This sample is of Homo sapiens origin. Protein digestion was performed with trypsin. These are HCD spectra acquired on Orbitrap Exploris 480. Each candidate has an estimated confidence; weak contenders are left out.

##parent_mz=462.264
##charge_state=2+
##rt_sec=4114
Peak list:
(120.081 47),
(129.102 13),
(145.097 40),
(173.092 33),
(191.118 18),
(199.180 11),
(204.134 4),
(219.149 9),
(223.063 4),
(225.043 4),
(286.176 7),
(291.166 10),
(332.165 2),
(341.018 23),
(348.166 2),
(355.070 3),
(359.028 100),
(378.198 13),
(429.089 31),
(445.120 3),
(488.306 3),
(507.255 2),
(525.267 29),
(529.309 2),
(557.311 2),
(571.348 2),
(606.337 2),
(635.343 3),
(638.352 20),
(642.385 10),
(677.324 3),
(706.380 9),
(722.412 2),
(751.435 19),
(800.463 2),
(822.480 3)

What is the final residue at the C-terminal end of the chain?
That is lysine (K).

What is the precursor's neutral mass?
922.513 Da = 2 × (m/z − 1.00728).

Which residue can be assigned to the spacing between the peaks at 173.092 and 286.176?
For a gap of 113.084, the match is leucine or isoleucine (L/I), with residue mass 113.084.

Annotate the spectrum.
120.081 -> F immonium | 145.097 -> a2 | 173.092 -> b2 | 525.267 -> y5 | 638.352 -> y6 | 751.435 -> y7 | 129.102 -> y1-H2O | 378.198 -> y4 | 291.166 -> y3 | 286.176 -> b3 | 204.134 -> y2 | 507.255 -> y5-H2O

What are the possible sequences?
TALIFSSGK (confidence 0.99)

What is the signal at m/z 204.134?
m/z 204.134 = y2; the last 2 residues (GK), charge 1+.